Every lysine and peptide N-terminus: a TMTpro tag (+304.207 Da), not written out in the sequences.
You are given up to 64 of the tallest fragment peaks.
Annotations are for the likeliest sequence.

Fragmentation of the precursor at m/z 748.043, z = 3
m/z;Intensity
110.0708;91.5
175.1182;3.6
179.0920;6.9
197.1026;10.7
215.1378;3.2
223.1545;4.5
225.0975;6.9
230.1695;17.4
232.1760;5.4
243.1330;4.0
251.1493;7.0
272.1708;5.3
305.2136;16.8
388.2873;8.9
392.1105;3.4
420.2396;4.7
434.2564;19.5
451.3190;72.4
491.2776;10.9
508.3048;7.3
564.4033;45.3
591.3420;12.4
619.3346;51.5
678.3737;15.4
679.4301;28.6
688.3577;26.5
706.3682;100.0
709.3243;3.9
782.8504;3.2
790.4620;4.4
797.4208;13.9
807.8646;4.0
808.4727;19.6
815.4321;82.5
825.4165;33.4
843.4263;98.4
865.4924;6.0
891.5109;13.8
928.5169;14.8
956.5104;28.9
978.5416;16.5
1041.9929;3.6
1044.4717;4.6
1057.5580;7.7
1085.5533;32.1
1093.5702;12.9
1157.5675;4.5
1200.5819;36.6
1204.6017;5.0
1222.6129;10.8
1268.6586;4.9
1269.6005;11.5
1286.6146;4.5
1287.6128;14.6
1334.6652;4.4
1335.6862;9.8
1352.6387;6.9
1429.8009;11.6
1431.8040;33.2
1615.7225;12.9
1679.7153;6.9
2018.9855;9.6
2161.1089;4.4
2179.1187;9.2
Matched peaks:
706.37  b4
843.43  b5
110.07  imm. H
815.43  a5
451.32  y1
619.33  b3
564.40  y2
1200.58  b8
825.42  b5-18
1085.55  b7
956.51  b6
679.43  y3
688.36  b4-18
808.47  y4
434.26  b1
305.21  whole tag
978.54  y6-64
678.37  a4
928.52  a6
1287.61  b9
891.51  y5-64
1093.57  y7-64
591.34  a3
1269.60  b9-18
491.28  b2
1222.61  y8-64
197.10  int. SH-28
1335.69  y9-64
1057.56  a7
251.15  int. HL
225.10  int. SH
1286.61  y8
223.15  int. HL-28
1157.57  y7
790.46  y4-18
243.13  int. LE
392.11  int. M(ox)ED
215.14  int. LE-28
What it could be:
- EGQSHLEDSM(ox)EDLK | 99%
Calculated monoisotopic mass: 2241.1080 Da
Matched intensity: 83%
Bond coverage: 13 of 13
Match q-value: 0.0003
Protein: Transmembrane and coiled-coil domains protein 2 (Tmcc2, Q80W04)
Protein positions: 525-538
Order not shown by the fragments: none

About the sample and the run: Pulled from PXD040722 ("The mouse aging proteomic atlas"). The sample derives from Mus musculus. Sample conditions: strain: C57BL/6J; genotype: wild type; mixed in run: ages 6, 15, 24 and 30 months. Digested with trypsin. The experiment used Orbitrap Fusion Lumos as its mass spectrometer.